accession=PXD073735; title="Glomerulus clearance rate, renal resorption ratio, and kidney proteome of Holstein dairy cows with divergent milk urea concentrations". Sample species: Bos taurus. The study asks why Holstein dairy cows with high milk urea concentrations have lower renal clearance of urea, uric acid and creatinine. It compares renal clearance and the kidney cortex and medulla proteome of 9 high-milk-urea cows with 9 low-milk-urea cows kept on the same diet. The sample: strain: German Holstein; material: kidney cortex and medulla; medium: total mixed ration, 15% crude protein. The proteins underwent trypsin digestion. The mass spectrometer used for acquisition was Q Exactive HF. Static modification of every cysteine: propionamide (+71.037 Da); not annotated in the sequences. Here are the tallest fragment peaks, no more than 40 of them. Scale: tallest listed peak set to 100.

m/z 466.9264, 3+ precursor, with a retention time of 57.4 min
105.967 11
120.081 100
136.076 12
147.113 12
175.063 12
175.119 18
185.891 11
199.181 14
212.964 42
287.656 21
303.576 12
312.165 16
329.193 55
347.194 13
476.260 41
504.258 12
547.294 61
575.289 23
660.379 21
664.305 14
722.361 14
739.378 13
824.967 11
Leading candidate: QAAHLAFLAFPGR 90%
PTMs: none; Formula: C66H99N19O15; Monoisotopic mass: 1397.7568 Da; Precursor mass error: +0.4 ppm; Matched intensity: 71%; Bond coverage: 5 of 12; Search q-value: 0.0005; Protein match: Glycolipid transfer protein domain containing 2 (GLTPD2, G3MZU1); Location: 220-232; Protein's organism: Bos taurus; Observed mass: 1397.757 Da
Marked peaks:
120.08: immonium F
175.12: y1
287.66: b6-H2O^2
312.17: y3-NH3
329.19: y3
476.26: y4
504.26: b5-NH3
547.29: y5
575.29: b6-NH3
660.38: y6
722.36: b7-NH3
739.38: b7